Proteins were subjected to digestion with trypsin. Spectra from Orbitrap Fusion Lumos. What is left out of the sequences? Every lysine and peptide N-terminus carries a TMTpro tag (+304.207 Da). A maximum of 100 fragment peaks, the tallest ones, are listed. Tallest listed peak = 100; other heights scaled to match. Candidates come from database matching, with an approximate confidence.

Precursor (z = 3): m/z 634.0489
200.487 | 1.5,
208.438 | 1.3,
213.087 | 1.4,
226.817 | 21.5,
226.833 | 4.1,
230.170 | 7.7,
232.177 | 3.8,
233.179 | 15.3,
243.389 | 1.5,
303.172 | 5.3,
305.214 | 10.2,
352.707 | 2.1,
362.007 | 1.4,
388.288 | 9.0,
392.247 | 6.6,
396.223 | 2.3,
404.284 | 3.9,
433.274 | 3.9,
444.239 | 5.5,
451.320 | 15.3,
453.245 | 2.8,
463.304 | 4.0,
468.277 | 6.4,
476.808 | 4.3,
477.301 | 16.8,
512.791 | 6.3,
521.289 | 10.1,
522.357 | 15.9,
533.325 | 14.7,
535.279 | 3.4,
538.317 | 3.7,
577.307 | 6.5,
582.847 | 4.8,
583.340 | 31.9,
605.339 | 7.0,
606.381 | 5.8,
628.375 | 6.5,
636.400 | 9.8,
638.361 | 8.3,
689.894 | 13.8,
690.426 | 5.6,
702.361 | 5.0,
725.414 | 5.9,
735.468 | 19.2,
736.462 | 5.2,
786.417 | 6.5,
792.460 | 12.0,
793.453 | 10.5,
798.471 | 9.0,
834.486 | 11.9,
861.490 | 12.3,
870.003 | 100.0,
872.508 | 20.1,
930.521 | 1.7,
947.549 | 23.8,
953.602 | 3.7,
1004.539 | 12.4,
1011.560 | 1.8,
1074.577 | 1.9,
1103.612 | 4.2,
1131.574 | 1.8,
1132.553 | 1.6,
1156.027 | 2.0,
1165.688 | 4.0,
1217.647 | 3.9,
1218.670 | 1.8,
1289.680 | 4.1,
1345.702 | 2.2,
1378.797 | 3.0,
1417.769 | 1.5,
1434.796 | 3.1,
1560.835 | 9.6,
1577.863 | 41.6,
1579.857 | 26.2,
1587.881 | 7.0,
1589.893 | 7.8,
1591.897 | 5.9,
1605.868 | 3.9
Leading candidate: SQ[Deamidated]KPDVNAK
Est. probability: 0.99
Modified residues: deamidation on Q2 | Error: +0.1 ppm | Neutral mass: 1899.125 Da
Labelled peaks: 583.340: b5^2 | 947.549: y6 | 735.468: y4 | 477.301: b3^2 | 522.357: y2 | 451.320: y1 | 689.894: b7^2 | 305.214: intact tag | 521.289: b2 | 636.400: y3 | 392.247: b1 | 628.375: parent-NH3^3 | 725.414: b8^2 | 690.426: y7^2 | 953.602: b3 | 1378.797: b7 | 930.521: y6-NH3